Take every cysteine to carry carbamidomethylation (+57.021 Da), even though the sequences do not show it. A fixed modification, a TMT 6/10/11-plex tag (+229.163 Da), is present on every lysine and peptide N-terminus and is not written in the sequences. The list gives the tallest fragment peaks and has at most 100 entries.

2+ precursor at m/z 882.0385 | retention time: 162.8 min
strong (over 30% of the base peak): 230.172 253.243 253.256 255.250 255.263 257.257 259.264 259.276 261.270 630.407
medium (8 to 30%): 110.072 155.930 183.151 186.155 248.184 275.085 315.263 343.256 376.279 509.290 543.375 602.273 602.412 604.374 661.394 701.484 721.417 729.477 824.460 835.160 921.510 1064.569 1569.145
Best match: LLSSVLPYGPMK - high
Molecular formula: C77[13C]8H141N15[15N]2O20S
Calculated mass: 1762.0469 Da
Error: +8.8 ppm
Backbone bonds with an ion: 9 of 11
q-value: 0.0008
Source protein: Transmembrane protein (MGAL_10B075024, A0A8B6GPF6)
Protein positions: 47-58
Organism: Mytilus galloprovincialis
Precursor neutral mass: 1762.062 Da
Interpreted peaks: cleaved tag at 230.172; a1 at 315.263; b1 at 343.256; y1 at 376.279; y7-17(2+) at 509.290; b3 at 543.375; a4 at 602.412; y3 at 604.374; b4 at 630.407; y4 at 661.394; a5 at 701.484; b5 at 729.477; y5 at 824.460; y6 at 921.510

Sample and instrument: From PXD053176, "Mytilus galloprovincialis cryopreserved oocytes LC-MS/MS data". Species of origin: Mytilus galloprovincialis. Recorded for this sample: material: oocytes; multiplexed conditions: seawater control, DMSO 1.5 M, ethylene glycol 1.5 M, each cryoprotectant with flash freezing or monitored slow freezing; fraction: 8. Digestion was done with trypsin. Which instrument? LTQ Orbitrap Elite.